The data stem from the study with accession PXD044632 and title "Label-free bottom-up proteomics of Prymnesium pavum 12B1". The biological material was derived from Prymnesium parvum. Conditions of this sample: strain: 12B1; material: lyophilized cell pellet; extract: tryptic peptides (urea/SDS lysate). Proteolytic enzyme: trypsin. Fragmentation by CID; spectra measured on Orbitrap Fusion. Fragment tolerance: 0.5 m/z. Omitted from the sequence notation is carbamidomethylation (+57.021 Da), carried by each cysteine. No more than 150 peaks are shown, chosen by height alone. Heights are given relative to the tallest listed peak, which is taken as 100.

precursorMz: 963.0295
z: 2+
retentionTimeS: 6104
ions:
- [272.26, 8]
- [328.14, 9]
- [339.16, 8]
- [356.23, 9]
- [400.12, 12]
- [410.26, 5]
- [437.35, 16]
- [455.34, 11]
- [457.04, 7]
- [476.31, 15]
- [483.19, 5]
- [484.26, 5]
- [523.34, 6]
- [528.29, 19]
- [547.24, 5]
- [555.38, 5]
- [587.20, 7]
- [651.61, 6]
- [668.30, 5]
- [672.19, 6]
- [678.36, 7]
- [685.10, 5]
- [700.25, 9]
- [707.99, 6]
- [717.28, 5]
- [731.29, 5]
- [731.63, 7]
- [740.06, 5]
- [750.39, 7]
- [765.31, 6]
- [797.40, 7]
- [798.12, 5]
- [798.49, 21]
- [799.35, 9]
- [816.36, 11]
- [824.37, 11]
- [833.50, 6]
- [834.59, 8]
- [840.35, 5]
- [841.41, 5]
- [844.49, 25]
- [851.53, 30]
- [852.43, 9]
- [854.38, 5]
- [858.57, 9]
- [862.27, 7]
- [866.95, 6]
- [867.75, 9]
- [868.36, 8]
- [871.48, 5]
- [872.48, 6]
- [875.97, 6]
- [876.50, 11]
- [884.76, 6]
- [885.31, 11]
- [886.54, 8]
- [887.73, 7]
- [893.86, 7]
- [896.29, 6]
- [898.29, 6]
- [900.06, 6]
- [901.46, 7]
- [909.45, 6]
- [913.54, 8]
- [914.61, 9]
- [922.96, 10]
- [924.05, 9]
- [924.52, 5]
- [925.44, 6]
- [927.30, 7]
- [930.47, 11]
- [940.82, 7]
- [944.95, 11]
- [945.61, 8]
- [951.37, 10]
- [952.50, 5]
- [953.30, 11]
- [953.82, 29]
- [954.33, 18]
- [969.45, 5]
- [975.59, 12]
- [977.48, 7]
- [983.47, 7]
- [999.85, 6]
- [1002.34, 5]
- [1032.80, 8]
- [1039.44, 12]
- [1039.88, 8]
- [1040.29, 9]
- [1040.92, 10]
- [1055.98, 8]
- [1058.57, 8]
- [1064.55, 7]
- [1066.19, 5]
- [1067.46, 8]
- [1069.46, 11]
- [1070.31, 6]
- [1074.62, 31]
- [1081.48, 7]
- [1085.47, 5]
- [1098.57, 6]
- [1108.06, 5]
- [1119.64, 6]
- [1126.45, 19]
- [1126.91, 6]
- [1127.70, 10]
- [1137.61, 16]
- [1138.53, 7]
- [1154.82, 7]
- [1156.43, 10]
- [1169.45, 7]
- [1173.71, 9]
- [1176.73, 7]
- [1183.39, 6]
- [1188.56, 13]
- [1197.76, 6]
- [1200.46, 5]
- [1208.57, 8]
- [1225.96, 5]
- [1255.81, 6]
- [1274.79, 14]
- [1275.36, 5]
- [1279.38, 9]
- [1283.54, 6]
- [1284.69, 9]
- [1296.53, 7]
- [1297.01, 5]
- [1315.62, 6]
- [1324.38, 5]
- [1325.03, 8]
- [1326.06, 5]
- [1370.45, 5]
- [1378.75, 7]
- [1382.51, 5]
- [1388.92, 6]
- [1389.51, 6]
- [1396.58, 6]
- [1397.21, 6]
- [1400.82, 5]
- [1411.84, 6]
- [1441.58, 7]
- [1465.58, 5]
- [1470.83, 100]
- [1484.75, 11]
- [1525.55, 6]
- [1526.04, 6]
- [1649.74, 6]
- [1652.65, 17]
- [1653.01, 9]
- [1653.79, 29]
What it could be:
1. QLNVPVTVVMPTVAPMTK (0.99)
Elemental formula: C86H149N21O24S2; Theoretical neutral mass: 1924.0526 Da; Error: -4.2 ppm; Matched intensity: 25%; Backbone bonds with an ion: 9 of 17; From protein: Serine racemase (AB1Y20_002161, A0AB34J9U8); Position in protein: 129-146; Precursor neutral mass: 1924.044 Da; Residues whose order the peaks leave open: Q1-N3, P5-V6, P11-V13, P15-K18
Ions assigned: 328.14 [a3], 339.16 [b3-NH3], 356.23 [b3], 437.35 [b4-H2O], 455.34 [b4], 476.31 [y4], 833.50 [b8-H2O], 834.59 [b8-NH3], 844.49 [y8], 851.53 [b8], 852.43 [b8 iso1], 954.33 [p-H2O 2+], 975.59 [y9], 1064.55 [b10-NH3], 1074.62 [y10], 1173.71 [y11], 1274.79 [y12], 1378.75 [b13], 1470.83 [y14]